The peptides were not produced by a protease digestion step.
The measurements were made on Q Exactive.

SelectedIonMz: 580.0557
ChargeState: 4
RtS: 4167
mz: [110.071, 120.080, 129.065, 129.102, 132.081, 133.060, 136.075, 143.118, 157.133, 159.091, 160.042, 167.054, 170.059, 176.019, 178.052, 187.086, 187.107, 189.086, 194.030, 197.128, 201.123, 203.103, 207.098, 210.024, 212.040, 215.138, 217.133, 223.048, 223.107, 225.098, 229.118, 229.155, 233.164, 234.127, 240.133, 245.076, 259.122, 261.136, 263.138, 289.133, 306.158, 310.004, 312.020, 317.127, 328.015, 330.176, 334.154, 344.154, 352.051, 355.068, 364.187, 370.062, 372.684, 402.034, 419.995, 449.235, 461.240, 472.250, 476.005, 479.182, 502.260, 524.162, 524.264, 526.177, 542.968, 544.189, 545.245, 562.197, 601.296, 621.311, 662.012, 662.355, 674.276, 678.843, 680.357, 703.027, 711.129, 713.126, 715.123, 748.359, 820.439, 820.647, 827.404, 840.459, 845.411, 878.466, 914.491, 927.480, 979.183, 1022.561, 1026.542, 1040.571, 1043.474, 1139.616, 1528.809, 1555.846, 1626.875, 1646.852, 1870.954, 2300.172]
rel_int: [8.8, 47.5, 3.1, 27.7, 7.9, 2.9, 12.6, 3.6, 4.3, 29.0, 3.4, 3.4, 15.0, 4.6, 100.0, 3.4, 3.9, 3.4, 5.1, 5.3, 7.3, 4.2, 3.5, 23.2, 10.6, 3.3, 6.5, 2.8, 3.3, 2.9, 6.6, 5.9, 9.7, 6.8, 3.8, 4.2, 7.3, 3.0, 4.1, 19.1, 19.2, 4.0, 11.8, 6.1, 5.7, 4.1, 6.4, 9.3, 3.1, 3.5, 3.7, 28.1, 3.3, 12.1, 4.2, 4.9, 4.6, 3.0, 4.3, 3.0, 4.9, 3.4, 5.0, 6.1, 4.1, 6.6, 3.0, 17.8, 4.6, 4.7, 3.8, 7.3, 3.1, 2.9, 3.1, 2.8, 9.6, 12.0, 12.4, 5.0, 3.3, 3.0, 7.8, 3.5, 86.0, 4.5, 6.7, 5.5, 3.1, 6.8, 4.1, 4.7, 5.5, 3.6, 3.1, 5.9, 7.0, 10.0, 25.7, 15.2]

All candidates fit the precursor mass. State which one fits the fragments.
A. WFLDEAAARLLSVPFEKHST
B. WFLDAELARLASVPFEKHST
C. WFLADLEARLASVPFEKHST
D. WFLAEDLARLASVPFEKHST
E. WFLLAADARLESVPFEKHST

A, namely WFLDEAAARLLSVPFEKHST. Series b and y, matched ions: 13 for A, 11 for B, 9 for C, 10 for D and 9 for E.

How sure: 99%
Peak assignments: 110.071 = immonium H, 120.080 = immonium F, 159.091 = immonium W, 189.086 = y(2)-H2O, 207.098 = y(2), 306.158 = a(2), 334.154 = b(2), 344.154 = y(3), 472.250 = y(4), 502.260 = int(PFEK), 542.968 = y(15)³⁺, 601.296 = y(5), 662.012 = y(18)³⁺, 678.843 = b(12)-NH3²⁺, 748.359 = y(6), 827.404 = y(7)-H2O, 845.411 = y(7), 878.466 = y(16)²⁺, 927.480 = y(17)-NH3²⁺, 1043.474 = b(9)-NH3, 1555.846 = y(14), 1626.875 = y(15), 1870.954 = y(17)